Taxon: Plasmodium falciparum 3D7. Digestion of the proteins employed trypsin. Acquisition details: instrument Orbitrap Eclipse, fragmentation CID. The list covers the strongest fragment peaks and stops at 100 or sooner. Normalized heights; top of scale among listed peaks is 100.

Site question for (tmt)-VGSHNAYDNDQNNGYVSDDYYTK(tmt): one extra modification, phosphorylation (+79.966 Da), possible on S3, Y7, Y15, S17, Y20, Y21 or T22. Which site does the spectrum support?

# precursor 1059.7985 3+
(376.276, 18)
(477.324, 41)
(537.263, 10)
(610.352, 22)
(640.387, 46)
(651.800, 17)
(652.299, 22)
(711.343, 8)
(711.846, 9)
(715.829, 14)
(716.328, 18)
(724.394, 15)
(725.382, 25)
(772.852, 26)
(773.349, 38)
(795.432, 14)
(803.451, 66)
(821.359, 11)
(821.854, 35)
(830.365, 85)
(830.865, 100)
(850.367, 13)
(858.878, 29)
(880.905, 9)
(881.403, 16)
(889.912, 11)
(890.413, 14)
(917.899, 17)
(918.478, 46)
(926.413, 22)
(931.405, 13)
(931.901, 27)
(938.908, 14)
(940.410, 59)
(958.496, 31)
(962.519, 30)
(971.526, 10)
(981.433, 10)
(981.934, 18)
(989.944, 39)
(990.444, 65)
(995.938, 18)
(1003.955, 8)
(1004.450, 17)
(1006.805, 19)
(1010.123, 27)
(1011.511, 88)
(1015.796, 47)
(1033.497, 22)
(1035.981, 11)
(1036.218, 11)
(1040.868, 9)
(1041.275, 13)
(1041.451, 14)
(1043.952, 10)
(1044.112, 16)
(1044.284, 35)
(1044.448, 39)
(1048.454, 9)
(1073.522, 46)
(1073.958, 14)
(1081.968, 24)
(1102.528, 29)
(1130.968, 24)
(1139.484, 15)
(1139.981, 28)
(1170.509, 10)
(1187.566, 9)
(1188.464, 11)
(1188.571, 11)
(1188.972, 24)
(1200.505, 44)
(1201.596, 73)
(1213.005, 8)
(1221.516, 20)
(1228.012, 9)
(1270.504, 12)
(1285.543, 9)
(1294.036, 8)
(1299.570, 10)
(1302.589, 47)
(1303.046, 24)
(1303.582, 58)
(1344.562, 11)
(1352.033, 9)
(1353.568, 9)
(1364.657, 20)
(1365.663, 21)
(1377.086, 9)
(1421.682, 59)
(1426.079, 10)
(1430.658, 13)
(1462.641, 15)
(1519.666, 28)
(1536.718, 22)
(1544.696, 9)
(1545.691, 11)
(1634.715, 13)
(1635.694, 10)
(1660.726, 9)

What is seen for y7 at 1200.505 and y8 at 1299.570 fits S17 and does not fit Y15. A modification at S17 accounts for y4 at 803.451, y5 at 918.478 and y6 at 1033.497, whereas one at Y20 does not. y3 at 640.387, y4 at 803.451 and y5 at 918.478 will fit S17 but will not fit Y21. The modification is located at S17, i.e. (tmt)-VGSHNAYDNDQNNGYVS(ph)DDYYTK(tmt).

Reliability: 0.99
Assignments:
y1: 376.28
y2: 477.32
y3: 640.39
y4: 803.45
y5: 918.48
y6: 1033.50
y7: 1200.51
y8: 1299.57
y9: 1462.64
y10: 1519.67
b4: 610.35
b5: 724.39
b6: 795.43
b7: 958.50
b8: 1073.52
b8^2: 537.26
b9: 1187.57
b10: 1302.59
b10^2: 651.80
b11: 1430.66
b11^2: 715.83
b12: 1544.70
b12^2: 772.85
y7-H3PO4: 1102.53
y8-H3PO4: 1201.60
y9-H3PO4: 1364.66
y10-H3PO4: 1421.68
y10-H3PO4^2: 711.34
y15-H3PO4^2: 1003.96
b13-NH3^2: 821.36
b15-NH3^2: 931.41
b10^2+i: 652.30
y10-H3PO4^2+i: 711.85
b11^2+i: 716.33
b12^2+i: 773.35
b15-NH3^2+i: 931.90
y15-H3PO4^2+i: 1004.45
b9+i: 1188.57
b10+i: 1303.58
y9-H3PO4+i: 1365.66
b12+i: 1545.69